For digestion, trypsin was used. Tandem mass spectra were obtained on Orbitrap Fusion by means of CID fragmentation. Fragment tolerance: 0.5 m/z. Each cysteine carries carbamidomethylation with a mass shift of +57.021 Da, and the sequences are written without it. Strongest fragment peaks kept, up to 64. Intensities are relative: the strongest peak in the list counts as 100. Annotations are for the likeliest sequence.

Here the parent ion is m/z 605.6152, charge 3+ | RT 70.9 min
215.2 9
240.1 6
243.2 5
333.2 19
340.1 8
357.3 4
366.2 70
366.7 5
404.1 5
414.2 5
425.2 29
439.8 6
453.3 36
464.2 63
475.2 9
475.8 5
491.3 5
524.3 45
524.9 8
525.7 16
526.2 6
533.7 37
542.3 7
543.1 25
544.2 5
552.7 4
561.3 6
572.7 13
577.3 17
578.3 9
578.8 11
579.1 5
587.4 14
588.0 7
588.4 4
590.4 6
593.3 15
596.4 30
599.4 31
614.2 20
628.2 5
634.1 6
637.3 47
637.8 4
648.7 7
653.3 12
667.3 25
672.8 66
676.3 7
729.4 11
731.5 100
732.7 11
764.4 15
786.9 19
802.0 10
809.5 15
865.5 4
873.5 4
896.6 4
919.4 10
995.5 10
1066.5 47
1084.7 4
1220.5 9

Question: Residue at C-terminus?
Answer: Residue: arginine (R).

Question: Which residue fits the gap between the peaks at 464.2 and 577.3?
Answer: The two peaks differ by 113.1; this matches leucine or isoleucine (L/I), residue mass 113.1.

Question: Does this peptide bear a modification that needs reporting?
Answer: Yes. Present: oxidation on M9.

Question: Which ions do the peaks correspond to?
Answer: y7 at 731.5, y7²⁺ at 366.2, y12²⁺ at 672.8, y4 at 464.2, b9-H2O at 1066.5, y11²⁺ at 637.3, b5-H2O at 524.3, b9-H2O²⁺ at 533.7, b4-H2O at 453.3, b12-H2O²⁺ at 667.3, b9²⁺ at 543.1, y14²⁺ at 786.9, y3 at 333.2, y5 at 577.3, y10²⁺ at 572.7, b6-H2O at 653.3, y13²⁺ at 729.4, b8-H2O at 919.4, a2 at 215.2, b11-H2O at 1220.5, b3-H2O at 340.1, b12²⁺ at 676.3, b5 at 542.3, y8²⁺ at 439.8, b2 at 243.2, b9 at 1084.7

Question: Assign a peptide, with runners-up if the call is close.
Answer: ELDLAEHEM[Oxidation]PGLMSAR (prob. 99%)

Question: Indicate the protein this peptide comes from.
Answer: Adenosylhomocysteinase (AB1Y20_009374, A0AB34K0J3), residues 27 to 42.